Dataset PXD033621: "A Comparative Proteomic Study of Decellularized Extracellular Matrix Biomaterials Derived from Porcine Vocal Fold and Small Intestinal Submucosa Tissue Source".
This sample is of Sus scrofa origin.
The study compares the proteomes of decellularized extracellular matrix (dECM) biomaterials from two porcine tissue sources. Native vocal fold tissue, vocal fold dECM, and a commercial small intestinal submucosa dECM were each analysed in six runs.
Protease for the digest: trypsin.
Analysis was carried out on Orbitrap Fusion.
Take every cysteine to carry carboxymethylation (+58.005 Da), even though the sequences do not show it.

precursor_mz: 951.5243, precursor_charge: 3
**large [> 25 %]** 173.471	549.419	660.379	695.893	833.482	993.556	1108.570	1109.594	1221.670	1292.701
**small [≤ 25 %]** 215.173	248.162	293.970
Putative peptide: ALGGVGPVDLLVNNAAVALM(ox)QPFLEVTK (confidence 0.60)
Peaks accounted for: 248.162 y2 | 833.482 y7 | 1108.570 y9 | 1221.670 y10 | 1292.701 y11